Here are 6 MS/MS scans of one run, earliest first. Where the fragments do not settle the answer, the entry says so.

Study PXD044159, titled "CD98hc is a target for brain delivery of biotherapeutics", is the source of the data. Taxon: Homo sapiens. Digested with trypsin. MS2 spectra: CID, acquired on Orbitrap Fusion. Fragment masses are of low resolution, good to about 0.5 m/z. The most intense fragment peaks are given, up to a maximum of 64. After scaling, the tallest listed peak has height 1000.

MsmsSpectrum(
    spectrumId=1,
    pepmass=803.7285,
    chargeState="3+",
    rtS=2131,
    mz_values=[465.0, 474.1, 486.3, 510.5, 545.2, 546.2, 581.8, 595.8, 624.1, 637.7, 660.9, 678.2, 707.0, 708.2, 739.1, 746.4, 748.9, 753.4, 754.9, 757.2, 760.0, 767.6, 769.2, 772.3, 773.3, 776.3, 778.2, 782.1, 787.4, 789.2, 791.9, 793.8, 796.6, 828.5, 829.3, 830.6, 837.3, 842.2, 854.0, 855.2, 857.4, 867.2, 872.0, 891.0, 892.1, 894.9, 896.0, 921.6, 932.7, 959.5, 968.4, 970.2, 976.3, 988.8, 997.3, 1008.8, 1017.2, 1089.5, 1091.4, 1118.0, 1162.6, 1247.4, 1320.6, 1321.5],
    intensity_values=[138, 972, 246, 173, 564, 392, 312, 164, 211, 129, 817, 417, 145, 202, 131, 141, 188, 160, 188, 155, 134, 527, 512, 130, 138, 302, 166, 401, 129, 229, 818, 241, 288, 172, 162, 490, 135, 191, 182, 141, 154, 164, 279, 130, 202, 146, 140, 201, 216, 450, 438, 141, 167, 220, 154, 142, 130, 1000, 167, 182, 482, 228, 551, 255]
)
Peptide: (tmt)-GAAGPP(ox)GPP(ox)GAAGTP(ox)GLQGM(ox)P(ox)GER
Match confidence: less likely
Could also be: (tmt)-GAAGPP(ox)GP(ox)PGAAGTP(ox)GLQGM(ox)P(ox)GER - less likely
Peak labels (top candidate):
474.1 y4
486.3 b4
545.2 y10²⁺
581.8 b12²⁺
595.8 y11²⁺
624.1 y12²⁺
660.9 b14²⁺
678.2 y6
708.2 b15-H2O²⁺
753.4 b7
789.2 y7-NH3
857.4 y18²⁺ or b18-H2O²⁺
894.9 b19²⁺
959.5 b20-H2O²⁺
968.4 b20²⁺
976.3 y9
1089.5 y10
1091.4 b11
1118.0 b23²⁺
1162.6 b12
1320.6 b14
1321.5 b14 isotope

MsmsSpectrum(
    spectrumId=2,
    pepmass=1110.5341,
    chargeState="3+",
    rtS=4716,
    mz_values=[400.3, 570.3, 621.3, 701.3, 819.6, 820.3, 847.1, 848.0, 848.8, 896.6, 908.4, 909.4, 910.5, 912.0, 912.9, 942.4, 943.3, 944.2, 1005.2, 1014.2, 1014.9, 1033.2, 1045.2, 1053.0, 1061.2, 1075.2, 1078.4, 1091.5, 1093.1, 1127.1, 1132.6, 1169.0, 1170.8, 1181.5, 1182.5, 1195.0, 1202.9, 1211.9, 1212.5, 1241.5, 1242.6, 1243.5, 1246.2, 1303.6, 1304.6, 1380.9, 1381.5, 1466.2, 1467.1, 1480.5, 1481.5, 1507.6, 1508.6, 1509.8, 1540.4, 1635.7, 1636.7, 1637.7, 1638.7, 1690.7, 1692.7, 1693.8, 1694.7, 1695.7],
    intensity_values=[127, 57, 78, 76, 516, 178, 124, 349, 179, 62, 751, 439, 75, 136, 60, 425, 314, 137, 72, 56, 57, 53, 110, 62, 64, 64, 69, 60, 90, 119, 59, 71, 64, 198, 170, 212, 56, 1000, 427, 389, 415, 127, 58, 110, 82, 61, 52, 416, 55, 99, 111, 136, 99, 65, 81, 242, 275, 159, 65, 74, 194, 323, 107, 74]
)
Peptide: (tmt)-GLP(ox)GPP(ox)GAP(ox)GPQGFQGPP(ox)GEP(ox)GEP(ox)GASGPMGPR
Match confidence: about even
Could also be: none
Peak labels:
400.3 b2
570.3 b4
621.3 y13²⁺
701.3 y7
819.6 y17²⁺
847.1 b16²⁺
848.0 y18²⁺
908.4 b8
909.4 b8 isotope
912.0 y19²⁺
942.4 y10
943.3 y10 isotope
1014.2 y21²⁺
1045.2 b20²⁺
1195.0 b23²⁺
1211.9 y25²⁺
1241.5 y13
1303.6 b12
1304.6 b12 isotope
1380.9 y29²⁺
1507.6 b14
1508.6 b14 isotope
1635.7 b15
1636.7 b15 isotope
1692.7 b16

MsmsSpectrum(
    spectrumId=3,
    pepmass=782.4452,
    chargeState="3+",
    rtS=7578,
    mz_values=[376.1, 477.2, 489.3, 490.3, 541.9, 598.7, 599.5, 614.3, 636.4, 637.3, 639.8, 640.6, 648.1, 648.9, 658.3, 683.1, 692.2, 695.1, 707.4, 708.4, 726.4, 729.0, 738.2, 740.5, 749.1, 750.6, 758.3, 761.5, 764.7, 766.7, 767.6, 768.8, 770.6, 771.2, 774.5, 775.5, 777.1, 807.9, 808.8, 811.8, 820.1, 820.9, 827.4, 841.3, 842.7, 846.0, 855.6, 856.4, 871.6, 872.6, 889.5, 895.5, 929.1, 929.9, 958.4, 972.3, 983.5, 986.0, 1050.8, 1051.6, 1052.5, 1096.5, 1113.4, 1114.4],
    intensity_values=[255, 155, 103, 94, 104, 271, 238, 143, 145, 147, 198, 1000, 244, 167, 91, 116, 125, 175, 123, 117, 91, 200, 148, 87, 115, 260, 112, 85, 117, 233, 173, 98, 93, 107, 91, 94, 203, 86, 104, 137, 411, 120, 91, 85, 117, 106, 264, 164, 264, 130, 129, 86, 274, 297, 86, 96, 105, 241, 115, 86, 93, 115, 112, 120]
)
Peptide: (tmt)-GAMITHQ(deam)NIVSNAAAFLK(tmt)
Match confidence: less likely
Could also be: (tmt)-GAMITHQN(deam)IVSNAAAFLK(tmt) - less likely; (tmt)-GAMITHQNIVSN(deam)AAAFLK(tmt) - less likely
Peak labels (top candidate):
376.1 y1
489.3 y2 or b3
636.4 y3
692.2 b11²⁺
707.4 y4
749.1 b12²⁺
820.1 b14²⁺
855.6 b15²⁺
929.1 y15²⁺ or b16²⁺
1050.8 y8
1051.6 y8 isotope

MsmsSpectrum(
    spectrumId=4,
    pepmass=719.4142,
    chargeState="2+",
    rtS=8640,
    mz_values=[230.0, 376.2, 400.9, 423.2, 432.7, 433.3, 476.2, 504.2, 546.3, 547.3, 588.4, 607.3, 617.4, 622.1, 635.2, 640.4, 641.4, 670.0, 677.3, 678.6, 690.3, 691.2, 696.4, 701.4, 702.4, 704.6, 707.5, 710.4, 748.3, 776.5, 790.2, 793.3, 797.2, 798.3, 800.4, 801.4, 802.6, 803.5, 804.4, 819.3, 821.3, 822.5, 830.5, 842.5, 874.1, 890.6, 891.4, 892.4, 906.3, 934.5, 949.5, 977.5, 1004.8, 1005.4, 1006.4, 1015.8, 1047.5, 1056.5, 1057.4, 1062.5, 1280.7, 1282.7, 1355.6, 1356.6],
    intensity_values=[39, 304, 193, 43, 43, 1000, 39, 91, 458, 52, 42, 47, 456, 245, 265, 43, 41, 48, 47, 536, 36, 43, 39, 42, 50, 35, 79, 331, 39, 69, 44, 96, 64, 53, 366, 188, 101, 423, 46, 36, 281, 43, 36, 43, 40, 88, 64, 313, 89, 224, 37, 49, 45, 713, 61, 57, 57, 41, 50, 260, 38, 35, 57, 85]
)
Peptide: VYGALMWALGK(tmt)
Match confidence: almost certain
Could also be: none
Peak labels:
376.2 y1
433.3 y2
504.2 b5
546.3 y3
547.3 y3 isotope
588.4 y9²⁺
607.3 a6
617.4 y4
635.2 b6
670.0 y10²⁺
710.4 precursor-H2O²⁺
793.3 a7
803.5 y5
821.3 b7
822.5 b7 isotope
892.4 b8
934.5 y6
977.5 a9
1005.4 b9
1006.4 b9 isotope
1047.5 y7
1062.5 b10

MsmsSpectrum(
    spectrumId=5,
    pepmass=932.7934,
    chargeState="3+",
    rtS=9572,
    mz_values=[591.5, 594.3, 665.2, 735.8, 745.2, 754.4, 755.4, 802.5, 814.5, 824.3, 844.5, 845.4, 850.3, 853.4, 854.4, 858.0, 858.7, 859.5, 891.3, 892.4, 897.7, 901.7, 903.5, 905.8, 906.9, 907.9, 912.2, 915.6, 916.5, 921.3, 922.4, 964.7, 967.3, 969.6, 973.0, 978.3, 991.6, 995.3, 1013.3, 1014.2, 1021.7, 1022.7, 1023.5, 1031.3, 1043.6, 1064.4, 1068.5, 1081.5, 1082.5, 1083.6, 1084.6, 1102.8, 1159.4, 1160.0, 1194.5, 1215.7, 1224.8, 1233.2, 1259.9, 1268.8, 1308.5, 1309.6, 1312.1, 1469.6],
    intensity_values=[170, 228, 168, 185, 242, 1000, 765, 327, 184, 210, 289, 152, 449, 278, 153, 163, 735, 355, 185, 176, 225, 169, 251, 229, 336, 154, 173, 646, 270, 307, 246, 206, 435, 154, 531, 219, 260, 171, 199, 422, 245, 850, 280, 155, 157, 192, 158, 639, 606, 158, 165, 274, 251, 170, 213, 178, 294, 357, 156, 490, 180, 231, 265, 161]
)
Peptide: K(tmt)FSTMPFLFC(cam)NINNVC(cam)NFASR
Match confidence: highly likely
Could also be: none
Peak labels:
591.5 b8²⁺
594.3 y5
745.2 b10²⁺
754.4 y6
824.3 b5
853.4 y7
854.4 y7 isotope
858.7 b12²⁺
903.5 b6-H2O
915.6 b13²⁺
921.3 b6
967.3 y8
1064.4 y9-NH3
1068.5 b7
1081.5 y9
1159.4 b17²⁺
1194.5 y10
1308.5 y11

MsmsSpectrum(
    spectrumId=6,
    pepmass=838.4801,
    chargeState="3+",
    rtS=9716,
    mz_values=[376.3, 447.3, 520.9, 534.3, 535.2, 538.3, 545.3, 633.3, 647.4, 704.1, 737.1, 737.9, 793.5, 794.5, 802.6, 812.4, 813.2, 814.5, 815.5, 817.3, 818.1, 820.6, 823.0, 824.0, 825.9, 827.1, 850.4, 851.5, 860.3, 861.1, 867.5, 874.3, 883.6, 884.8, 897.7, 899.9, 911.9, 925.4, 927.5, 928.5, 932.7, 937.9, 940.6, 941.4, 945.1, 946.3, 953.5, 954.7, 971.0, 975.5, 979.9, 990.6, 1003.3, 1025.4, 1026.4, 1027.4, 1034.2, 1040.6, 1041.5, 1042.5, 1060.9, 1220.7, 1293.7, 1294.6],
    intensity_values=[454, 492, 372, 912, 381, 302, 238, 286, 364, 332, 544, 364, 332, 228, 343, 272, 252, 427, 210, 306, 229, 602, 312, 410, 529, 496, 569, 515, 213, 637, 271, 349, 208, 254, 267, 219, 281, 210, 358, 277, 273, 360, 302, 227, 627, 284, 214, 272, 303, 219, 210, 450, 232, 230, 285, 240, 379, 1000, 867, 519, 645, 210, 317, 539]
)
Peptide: (tmt)-LNLSGVNLPGVLQQ(deam)GC(cam)VSAK(tmt)
Match confidence: more likely than not
Could also be: (tmt)-LNLSGVNLPGVLQ(deam)QGC(cam)VSAK(tmt) - less likely
Peak labels (top candidate):
376.3 y1
447.3 y2
534.3 y3
535.2 y3 isotope
633.3 y4
647.4 b11²⁺
704.1 b12²⁺
737.9 y12²⁺
793.5 y5
850.4 y6
861.1 b15²⁺
927.5 b7
990.6 b17²⁺
1034.2 b18²⁺
1040.6 b8
1220.7 y9
1293.7 b11